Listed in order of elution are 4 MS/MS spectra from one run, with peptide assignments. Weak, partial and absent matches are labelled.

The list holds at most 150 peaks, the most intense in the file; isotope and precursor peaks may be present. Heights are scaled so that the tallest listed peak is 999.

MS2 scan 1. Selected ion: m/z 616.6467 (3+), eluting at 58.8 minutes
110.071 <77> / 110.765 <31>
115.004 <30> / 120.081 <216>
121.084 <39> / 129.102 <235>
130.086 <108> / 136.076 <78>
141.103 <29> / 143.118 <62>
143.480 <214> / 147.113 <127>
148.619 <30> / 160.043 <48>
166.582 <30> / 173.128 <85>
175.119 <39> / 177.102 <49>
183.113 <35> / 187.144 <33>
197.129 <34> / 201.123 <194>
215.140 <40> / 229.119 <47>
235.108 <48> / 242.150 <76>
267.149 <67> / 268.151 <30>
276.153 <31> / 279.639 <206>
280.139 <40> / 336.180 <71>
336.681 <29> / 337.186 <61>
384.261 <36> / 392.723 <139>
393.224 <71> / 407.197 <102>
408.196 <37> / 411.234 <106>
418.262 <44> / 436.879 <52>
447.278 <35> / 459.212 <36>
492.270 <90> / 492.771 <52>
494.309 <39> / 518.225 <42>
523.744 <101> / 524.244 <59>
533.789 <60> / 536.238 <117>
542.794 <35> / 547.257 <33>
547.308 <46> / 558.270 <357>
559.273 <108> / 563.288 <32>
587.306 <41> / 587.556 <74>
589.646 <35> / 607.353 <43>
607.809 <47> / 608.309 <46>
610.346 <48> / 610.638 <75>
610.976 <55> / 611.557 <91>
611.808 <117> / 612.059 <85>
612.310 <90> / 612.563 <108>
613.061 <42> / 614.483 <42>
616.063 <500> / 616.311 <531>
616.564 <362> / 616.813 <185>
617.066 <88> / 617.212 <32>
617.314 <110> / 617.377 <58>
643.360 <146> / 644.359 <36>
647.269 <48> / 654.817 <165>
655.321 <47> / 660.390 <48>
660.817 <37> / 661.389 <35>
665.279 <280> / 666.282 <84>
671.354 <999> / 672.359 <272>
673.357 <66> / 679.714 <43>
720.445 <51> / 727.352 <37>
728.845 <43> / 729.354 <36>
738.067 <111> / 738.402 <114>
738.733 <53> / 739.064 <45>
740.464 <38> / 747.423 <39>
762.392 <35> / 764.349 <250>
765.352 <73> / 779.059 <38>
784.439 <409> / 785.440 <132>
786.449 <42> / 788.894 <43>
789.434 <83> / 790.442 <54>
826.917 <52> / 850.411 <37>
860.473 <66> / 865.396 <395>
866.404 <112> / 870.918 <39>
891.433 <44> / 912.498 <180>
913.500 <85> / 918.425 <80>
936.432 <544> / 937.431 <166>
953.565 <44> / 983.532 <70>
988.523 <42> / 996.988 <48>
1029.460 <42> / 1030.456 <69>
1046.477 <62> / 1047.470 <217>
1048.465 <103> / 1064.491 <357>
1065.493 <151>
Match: [+26.0157]-REVM[+15.9949]LLQATVEEMEK, moderate
Measured neutral mass: 1846.918 Da
Fragment annotation: 129.10 -> y1-H2O | 130.09 -> y1-NH3 | 147.11 -> y1 | 173.13 -> internal-TV-CO | 183.11 -> internal-TV-H2O | 201.12 -> internal-TV | 229.12 -> internal-EV | 242.15 -> internal-LQ | 276.15 -> y2 | 279.64 -> b4++ | 280.14 -> b4++ 13C | 336.18 -> b5++ | 336.68 -> b5++ 13C | 392.72 -> b6++ | 393.22 -> b6++ 13C | 407.20 -> y3 | 408.20 -> y3 13C | 411.23 -> b3 | 459.21 -> internal-TVEE | 492.27 -> b8++ | 492.77 -> b8++ 13C | 518.23 -> y4-H2O | 523.74 -> y9-H2O++ | 524.24 -> y9-H2O++ 13C | 533.79 -> b9-H2O++ | 536.24 -> y4 | 542.79 -> b9++ | 558.27 -> b4 | 559.27 -> b4 13C | 607.35 -> b5-CH4SO | 610.64 -> precursor-H2O+++ | 610.98 -> precursor-H2O+++ 13C | 643.36 -> a5 | 644.36 -> a5 13C | 647.27 -> y5-H2O | 665.28 -> y5 | 666.28 -> y5 13C | 671.35 -> b5 | 672.36 -> b5 13C | 673.36 -> b5 13C2 | 720.45 -> b6-CH4SO | 764.35 -> y6 | 765.35 -> y6 13C | 784.44 -> b6 | 785.44 -> b6 13C | 786.45 -> b6 13C2 | 865.40 -> y7 | 866.40 -> y7 13C | 912.50 -> b7 | 913.50 -> b7 13C | 918.43 -> y8-H2O | 936.43 -> y8 | 937.43 -> y8 13C | 983.53 -> b8 | 1046.48 -> y9-H2O | 1047.47 -> y9-NH3 | 1048.47 -> y9-NH3 13C | 1064.49 -> y9 | 1065.49 -> y9 13C

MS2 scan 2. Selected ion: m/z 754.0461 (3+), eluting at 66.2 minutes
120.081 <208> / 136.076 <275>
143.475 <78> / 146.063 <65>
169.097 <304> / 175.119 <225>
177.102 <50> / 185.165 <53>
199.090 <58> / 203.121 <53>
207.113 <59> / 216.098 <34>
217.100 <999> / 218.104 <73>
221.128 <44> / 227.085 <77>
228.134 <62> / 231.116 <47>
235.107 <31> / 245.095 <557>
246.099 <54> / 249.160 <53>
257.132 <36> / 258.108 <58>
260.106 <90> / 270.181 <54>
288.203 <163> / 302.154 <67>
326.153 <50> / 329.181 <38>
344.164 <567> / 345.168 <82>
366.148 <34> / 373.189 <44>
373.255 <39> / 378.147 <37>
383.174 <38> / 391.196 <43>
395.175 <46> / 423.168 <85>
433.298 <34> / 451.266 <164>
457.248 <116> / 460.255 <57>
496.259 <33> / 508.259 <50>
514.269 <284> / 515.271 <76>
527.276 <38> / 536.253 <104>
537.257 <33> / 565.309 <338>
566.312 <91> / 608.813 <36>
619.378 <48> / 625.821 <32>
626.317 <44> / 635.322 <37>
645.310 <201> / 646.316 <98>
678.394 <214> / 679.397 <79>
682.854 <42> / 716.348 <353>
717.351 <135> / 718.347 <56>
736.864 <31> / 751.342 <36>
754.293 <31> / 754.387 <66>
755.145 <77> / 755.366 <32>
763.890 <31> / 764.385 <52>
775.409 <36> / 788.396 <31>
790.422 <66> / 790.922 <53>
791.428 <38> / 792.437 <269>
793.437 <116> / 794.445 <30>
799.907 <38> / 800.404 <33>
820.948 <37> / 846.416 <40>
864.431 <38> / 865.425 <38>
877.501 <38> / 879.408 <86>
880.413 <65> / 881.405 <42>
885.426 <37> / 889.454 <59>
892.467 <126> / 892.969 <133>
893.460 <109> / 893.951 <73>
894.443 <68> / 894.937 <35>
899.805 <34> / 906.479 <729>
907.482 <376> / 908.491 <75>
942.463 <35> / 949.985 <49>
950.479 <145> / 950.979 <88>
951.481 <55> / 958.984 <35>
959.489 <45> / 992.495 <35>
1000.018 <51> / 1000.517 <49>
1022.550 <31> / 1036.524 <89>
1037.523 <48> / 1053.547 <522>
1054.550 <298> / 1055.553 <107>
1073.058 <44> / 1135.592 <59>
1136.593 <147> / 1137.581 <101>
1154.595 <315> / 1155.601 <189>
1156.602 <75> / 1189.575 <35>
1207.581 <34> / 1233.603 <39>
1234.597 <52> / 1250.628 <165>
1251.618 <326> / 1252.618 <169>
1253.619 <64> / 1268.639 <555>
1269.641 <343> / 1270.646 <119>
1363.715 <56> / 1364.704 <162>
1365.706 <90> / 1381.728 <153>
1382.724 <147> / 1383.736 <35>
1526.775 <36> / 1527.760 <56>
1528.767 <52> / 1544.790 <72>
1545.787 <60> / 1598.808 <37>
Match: [+42.0106]-AMVIGMAYLNTFNNLNYLR, strong
PTMs: acetylation on the N-terminus
Intensity explained: 81%
Protein: Chromosome condensation protein dpy-27 (dpy-27, P48996)
Protein's organism: Caenorhabditis elegans
Measured neutral mass: 2259.116 Da
Fragment annotation: 120.08 -> immonium F | 136.08 -> immonium Y | 175.12 -> y1 | 203.12 -> internal-MV-CO | 207.11 -> internal-AY-CO | 216.10 -> internal-NT | 217.10 -> a2 | 218.10 -> a2 13C | 227.09 -> b2-H2O | 228.13 -> internal-LN | 231.12 -> internal-MV | 235.11 -> internal-AY | 245.10 -> b2 | 246.10 -> b2 13C | 260.11 -> internal-GMA | 270.18 -> internal-VIG | 288.20 -> y2 | 302.15 -> internal-IGM | 326.15 -> b3-H2O | 329.18 -> internal-LNT | 344.16 -> b3 | 345.17 -> b3 13C | 366.15 -> internal-MAY | 373.19 -> internal-IGMA | 391.20 -> internal-YLN | 423.17 -> internal-GMAY | 451.27 -> y3 | 457.25 -> b4 | 496.26 -> b5-H2O | 514.27 -> b5 | 515.27 -> b5 13C | 527.28 -> y8++ | 565.31 -> y4 | 566.31 -> y4 13C | 625.82 -> y10-H2O++ | 626.32 -> y10-H2O++ 13C | 645.31 -> b6 | 646.32 -> b6 13C | 678.39 -> y5 | 679.40 -> y5 13C | 682.85 -> y11-NH3++ | 716.35 -> b7 | 717.35 -> b7 13C | 763.89 -> y12-H2O++ | 764.39 -> y12-NH3++ | 775.41 -> y6-NH3 | 792.44 -> y6 | 793.44 -> y6 13C | 794.45 -> y6 13C2 | 799.91 -> y13-NH3++ | 800.40 -> y13-NH3++ 13C | 865.43 -> y14-NH3++ | 879.41 -> b8 | 880.41 -> b8 13C | 889.45 -> y7-NH3 | 906.48 -> y7 | 907.48 -> y7 13C | 908.49 -> y7 13C2 | 949.99 -> y16-H2O++ | 950.48 -> y16-NH3++ | 950.98 -> y16-NH3++ 13C | 951.48 -> y16-NH3++ 13C2 | 958.98 -> y16++ | 959.49 -> y16++ 13C | 992.50 -> b9 | 1036.52 -> y8-NH3 | 1037.52 -> y8-NH3 13C | 1053.55 -> y8 | 1054.55 -> y8 13C | 1055.55 -> y8 13C2 | 1136.59 -> y9-H2O | 1154.60 -> y9 | 1155.60 -> y9 13C | 1156.60 -> y9 13C2 | 1189.58 -> b11-H2O | 1207.58 -> b11 | 1250.63 -> y10-H2O | 1251.62 -> y10-NH3 | 1252.62 -> y10-NH3 13C | 1253.62 -> y10-NH3 13C2 | 1268.64 -> y10 | 1269.64 -> y10 13C | 1270.65 -> y10 13C2 | 1363.72 -> y11-H2O | 1364.70 -> y11-NH3 | 1365.71 -> y11-NH3 13C | 1381.73 -> y11 | 1382.72 -> y11 13C | 1383.74 -> y11 13C2 | 1526.78 -> y12-H2O | 1527.76 -> y12-NH3 | 1528.77 -> y12-NH3 13C | 1544.79 -> y12 | 1545.79 -> y12 13C | 1598.81 -> y13-NH3

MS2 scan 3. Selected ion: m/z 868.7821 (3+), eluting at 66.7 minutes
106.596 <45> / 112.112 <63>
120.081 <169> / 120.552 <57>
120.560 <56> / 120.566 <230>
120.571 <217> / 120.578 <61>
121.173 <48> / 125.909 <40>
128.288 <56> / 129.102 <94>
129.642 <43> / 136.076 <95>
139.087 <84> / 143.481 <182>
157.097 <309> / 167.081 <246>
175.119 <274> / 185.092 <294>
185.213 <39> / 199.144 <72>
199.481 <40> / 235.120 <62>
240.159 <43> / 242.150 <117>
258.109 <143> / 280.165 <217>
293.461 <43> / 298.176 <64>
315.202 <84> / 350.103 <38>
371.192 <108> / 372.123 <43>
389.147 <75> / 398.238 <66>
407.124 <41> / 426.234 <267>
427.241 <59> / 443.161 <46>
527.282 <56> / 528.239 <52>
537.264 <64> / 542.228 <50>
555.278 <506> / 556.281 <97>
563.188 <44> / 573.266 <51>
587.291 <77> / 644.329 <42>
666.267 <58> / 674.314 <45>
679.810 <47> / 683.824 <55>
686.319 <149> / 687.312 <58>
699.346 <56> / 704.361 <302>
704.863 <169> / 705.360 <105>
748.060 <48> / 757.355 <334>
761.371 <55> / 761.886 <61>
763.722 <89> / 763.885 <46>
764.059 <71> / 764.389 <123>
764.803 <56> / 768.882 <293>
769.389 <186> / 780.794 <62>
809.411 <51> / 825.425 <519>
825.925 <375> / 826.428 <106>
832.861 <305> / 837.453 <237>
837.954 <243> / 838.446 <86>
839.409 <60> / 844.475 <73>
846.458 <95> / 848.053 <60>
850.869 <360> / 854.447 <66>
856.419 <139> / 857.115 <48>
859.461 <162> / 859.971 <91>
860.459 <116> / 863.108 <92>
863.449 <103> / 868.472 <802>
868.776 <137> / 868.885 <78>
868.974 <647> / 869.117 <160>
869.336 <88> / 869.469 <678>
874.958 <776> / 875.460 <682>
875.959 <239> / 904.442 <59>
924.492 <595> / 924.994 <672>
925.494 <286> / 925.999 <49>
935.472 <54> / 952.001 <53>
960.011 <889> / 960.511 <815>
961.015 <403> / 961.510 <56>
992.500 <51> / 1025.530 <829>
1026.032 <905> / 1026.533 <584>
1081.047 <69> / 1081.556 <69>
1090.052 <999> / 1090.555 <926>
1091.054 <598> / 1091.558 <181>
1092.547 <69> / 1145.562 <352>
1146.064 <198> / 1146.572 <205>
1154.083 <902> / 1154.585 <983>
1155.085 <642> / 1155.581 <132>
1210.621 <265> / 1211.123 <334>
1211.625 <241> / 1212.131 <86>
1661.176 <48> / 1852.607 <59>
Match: [+26.0157]-ASIQEMAVVLEGAQC[+57.0215]IIGYRVDR, strong
PTMs: an acetaldehyde adduct on the N-terminus and carbamidomethylation on C15
Intensity explained: 73%
Protein: Condensin complex subunit dpy-26 (dpy-26, G5EGE9)
Protein's organism: Caenorhabditis elegans
Measured neutral mass: 2603.324 Da
Fragment annotation: 136.08 -> immonium Y | 157.10 -> a2 | 167.08 -> b2-H2O | 175.12 -> y1 | 185.09 -> b2 | 199.14 -> internal-VV | 242.15 -> internal-IQ | 258.11 -> internal-QE | 280.17 -> b3-H2O | 298.18 -> b3 | 371.19 -> internal-IQE | 389.15 -> internal-QEM | 398.24 -> a4 | 426.23 -> b4 | 427.24 -> b4 13C | 527.28 -> a5 | 537.26 -> b5-H2O | 555.28 -> b5 | 556.28 -> b5 13C | 686.32 -> b6 | 704.36 -> y12++ | 704.86 -> y12++ 13C | 705.36 -> y12++ 13C2 | 757.36 -> b7 | 768.88 -> y13++ | 769.39 -> y13++ 13C | 825.43 -> y14++ | 825.93 -> y14++ 13C | 826.43 -> y14++ 13C2 | 856.42 -> b8 | 863.11 -> precursor-NH3+++ | 863.45 -> precursor-NH3+++ 13C | 868.78 -> precursor+++ | 869.12 -> precursor+++ 13C | 874.96 -> y15++ | 875.46 -> y15++ 13C | 875.96 -> y15++ 13C2 | 924.49 -> y16++ | 924.99 -> y16++ 13C | 925.49 -> y16++ 13C2 | 926.00 -> y16++ 13C3 | 960.01 -> y17++ | 960.51 -> y17++ 13C | 961.02 -> y17++ 13C2 | 961.51 -> y17++ 13C3 | 1025.53 -> y18++ | 1026.03 -> y18++ 13C | 1026.53 -> y18++ 13C2 | 1081.05 -> y19-H2O++ | 1081.56 -> y19-H2O++ 13C | 1090.05 -> y19++ | 1090.56 -> y19++ 13C | 1091.05 -> y19++ 13C2 | 1091.56 -> y19++ 13C3 | 1145.56 -> y20-NH3++ | 1146.06 -> y20-NH3++ 13C | 1146.57 -> y20-NH3++ 13C2 | 1154.08 -> y20++ | 1154.59 -> y20++ 13C | 1155.09 -> y20++ 13C2 | 1155.58 -> y20++ 13C3 | 1210.62 -> y21++ | 1211.12 -> y21++ 13C | 1211.63 -> y21++ 13C2 | 1212.13 -> y21++ 13C3

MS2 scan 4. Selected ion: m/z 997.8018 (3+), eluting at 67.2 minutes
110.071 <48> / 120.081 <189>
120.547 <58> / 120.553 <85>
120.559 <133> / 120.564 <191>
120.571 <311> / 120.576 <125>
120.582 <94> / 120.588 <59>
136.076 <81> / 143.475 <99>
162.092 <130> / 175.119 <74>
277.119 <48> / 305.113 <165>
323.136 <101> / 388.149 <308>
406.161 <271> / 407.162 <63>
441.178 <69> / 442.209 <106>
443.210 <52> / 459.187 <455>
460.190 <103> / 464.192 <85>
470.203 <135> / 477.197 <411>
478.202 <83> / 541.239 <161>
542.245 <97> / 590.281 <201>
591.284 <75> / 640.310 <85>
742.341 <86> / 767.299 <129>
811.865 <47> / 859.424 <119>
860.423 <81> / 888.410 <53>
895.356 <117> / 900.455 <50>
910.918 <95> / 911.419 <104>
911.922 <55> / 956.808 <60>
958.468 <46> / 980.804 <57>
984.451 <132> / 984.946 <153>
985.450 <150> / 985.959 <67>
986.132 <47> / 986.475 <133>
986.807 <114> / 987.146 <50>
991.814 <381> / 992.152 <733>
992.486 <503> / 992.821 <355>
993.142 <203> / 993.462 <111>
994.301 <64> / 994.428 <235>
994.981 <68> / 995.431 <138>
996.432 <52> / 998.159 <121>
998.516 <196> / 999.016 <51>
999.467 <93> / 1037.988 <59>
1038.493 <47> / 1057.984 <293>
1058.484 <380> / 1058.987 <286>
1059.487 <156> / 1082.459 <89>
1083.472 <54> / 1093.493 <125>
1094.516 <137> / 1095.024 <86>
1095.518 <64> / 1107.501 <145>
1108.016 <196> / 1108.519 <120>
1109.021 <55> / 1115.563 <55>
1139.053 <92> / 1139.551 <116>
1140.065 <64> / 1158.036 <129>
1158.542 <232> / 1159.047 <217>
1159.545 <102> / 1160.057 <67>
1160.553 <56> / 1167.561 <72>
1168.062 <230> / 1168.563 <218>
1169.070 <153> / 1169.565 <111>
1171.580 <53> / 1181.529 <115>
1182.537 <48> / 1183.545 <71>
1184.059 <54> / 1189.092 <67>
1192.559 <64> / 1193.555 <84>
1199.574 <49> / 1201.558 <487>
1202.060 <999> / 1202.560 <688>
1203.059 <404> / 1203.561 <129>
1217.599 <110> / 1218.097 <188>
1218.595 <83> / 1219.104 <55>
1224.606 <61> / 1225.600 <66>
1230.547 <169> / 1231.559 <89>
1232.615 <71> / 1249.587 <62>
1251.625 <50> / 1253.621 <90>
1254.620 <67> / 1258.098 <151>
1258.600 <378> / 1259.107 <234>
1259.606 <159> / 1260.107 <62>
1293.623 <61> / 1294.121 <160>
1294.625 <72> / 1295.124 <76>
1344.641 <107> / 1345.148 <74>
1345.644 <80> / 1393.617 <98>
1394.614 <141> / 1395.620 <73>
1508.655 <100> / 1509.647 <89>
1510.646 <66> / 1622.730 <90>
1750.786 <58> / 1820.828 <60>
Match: [+42.0106]-FDTAISTVFFAQLDYHVVQTSDEC[+57.0215]R, strong
PTMs: acetylation on the N-terminus and carbamidomethylation on C24
Intensity explained: 53%
Protein: Chromosome condensation protein dpy-27 (dpy-27, P48996)
Protein's organism: Caenorhabditis elegans
Measured neutral mass: 2990.384 Da
Fragment annotation: 110.07 -> immonium H | 120.08 -> immonium F | 136.08 -> immonium Y | 162.09 -> a1 | 175.12 -> y1 | 277.12 -> a2 | 305.11 -> b2 | 388.15 -> b3-H2O | 406.16 -> b3 | 407.16 -> b3 13C | 459.19 -> b4-H2O | 460.19 -> b4-H2O 13C | 464.19 -> y3 | 477.20 -> b4 | 478.20 -> b4 13C | 590.28 -> b5 | 591.28 -> b5 13C | 767.30 -> y6 | 859.42 -> b8-H2O | 860.42 -> b8-H2O 13C | 895.36 -> y7 | 910.92 -> y15++ | 911.42 -> y15++ 13C | 911.92 -> y15++ 13C2 | 984.45 -> y16++ | 984.95 -> y16++ 13C | 985.45 -> y16++ 13C2 | 985.96 -> y16++ 13C3 | 994.43 -> y8 | 995.43 -> y8 13C | 996.43 -> y8 13C2 | 1057.98 -> y17++ | 1058.48 -> y17++ 13C | 1058.99 -> y17++ 13C2 | 1059.49 -> y17++ 13C3 | 1093.49 -> y9 | 1158.04 -> y19++ | 1158.54 -> y19++ 13C | 1159.05 -> y19++ 13C2 | 1159.55 -> y19++ 13C3 | 1171.58 -> b10 | 1192.56 -> y20-H2O++ | 1201.56 -> y20++ | 1202.06 -> y20++ 13C | 1202.56 -> y20++ 13C2 | 1203.06 -> y20++ 13C3 | 1230.55 -> y10 | 1231.56 -> y10 13C | 1249.59 -> y21-NH3++ | 1258.10 -> y21++ | 1258.60 -> y21++ 13C | 1259.11 -> y21++ 13C2 | 1259.61 -> y21++ 13C3 | 1293.62 -> y22++ | 1294.12 -> y22++ 13C | 1294.63 -> y22++ 13C2 | 1295.12 -> y22++ 13C3 | 1393.62 -> y11 | 1394.61 -> y11 13C | 1395.62 -> y11 13C2 | 1508.66 -> y12 | 1509.65 -> y12 13C | 1510.65 -> y12 13C2 | 1820.83 -> y15

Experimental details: Species of origin: Caenorhabditis elegans. Protease: trypsin. Note that the instrument was Orbitrap Ascend.